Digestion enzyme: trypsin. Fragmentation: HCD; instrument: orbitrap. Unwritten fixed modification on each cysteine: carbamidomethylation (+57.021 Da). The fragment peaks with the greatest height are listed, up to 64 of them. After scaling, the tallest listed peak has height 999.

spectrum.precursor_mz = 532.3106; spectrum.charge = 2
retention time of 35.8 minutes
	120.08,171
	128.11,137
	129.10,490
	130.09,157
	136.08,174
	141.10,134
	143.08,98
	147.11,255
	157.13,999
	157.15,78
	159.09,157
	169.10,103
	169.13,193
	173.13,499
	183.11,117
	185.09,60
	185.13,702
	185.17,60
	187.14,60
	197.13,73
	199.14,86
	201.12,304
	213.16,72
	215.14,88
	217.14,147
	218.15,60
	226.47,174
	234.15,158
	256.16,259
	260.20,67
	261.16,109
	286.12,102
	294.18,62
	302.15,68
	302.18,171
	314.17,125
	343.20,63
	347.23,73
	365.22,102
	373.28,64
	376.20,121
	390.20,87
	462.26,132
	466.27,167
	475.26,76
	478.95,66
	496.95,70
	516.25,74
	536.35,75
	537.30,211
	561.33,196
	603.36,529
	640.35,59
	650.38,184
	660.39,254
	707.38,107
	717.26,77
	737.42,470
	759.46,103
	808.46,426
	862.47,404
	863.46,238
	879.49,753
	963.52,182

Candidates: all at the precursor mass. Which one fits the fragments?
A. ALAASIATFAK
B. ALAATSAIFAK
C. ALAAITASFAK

The peptide is ALAASIATFAK (A). b and y ions that find a matching peak: 11 for A, 8 for B and 8 for C.

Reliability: 99%
Peak annotations:
m/z 120.08: immonium F
m/z 129.10: y1-H2O
m/z 130.09: y1-NH3
m/z 143.08: AA internal
m/z 147.11: y1
m/z 157.13: a2
m/z 185.13: b2
m/z 201.12: y2-NH3
m/z 218.15: y2
m/z 256.16: b3
m/z 343.20: LAAS internal
m/z 365.22: y3
m/z 466.27: y4
m/z 537.30: y5
m/z 650.38: y6
m/z 737.42: y7
m/z 808.46: y8
m/z 862.47: y9-NH3
m/z 879.49: y9